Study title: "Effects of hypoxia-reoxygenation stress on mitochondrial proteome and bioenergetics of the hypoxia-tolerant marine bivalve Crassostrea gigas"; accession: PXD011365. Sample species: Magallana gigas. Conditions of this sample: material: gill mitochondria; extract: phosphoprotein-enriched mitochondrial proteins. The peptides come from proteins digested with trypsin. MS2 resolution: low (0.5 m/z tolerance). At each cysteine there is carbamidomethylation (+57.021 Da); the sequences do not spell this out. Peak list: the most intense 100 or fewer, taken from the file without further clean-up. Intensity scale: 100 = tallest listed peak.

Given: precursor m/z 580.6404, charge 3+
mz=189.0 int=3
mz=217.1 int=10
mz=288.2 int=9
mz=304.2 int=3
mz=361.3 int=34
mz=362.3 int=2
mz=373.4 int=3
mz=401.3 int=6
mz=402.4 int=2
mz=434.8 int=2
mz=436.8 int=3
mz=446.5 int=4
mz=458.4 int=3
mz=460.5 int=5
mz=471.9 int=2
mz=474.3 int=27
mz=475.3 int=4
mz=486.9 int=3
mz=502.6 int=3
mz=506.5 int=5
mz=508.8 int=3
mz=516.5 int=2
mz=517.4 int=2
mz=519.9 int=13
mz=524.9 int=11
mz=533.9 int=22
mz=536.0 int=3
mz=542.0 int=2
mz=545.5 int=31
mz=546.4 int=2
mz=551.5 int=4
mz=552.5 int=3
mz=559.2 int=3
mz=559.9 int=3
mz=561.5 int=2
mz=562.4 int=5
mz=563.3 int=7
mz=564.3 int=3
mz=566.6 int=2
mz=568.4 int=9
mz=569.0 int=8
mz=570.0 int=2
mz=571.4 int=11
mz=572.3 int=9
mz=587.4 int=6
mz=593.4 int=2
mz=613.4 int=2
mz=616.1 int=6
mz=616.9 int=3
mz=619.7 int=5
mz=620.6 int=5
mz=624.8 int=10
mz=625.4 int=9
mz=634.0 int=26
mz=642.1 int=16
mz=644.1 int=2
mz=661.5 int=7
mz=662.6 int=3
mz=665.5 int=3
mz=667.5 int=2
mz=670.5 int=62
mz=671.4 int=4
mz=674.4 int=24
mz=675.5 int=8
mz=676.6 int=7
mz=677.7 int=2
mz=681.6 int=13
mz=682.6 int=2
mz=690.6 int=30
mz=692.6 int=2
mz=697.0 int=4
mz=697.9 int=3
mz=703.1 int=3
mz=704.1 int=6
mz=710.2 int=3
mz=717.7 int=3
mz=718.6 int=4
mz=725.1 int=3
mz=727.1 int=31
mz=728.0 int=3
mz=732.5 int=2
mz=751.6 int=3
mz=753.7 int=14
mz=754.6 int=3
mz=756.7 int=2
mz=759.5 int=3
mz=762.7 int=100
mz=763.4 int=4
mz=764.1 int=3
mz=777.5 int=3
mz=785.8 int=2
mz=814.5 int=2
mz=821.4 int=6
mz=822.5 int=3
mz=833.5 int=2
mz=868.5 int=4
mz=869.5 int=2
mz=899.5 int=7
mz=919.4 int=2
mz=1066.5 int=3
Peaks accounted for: 217.1: b2; 288.2: b3; 304.2: y2; 361.3: y3; 362.3: y3 13C; 401.3: b4; 474.3: y4; 475.3: y4 13C; 524.9: y9^2+ or b10-H2O^2+; 533.9: b10^2+; 568.4: b11-H2O^2+; 587.4: y5; 593.4: y10^2+; 624.8: b12-H2O^2+; 634.0: b12^2+; 642.1: y11^2+; 670.5: y12^2+; 674.4: y6; 675.5: y6 13C; 681.6: b13-H2O^2+; 690.6: b13^2+; 727.1: y13^2+; 753.7: y14-H2O^2+; 762.7: y14^2+; 1066.5: b10
Peptide candidates: {"SEALGPHNLFSLIGER": "99%"}
Modified residues: none; Molecular formula: C77H122N22O24; Calculated mass: 1738.9002 Da; Precursor mass error: -0.5 ppm; Bond coverage: 10 of 15; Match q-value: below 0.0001; Observed mass: 1738.899 Da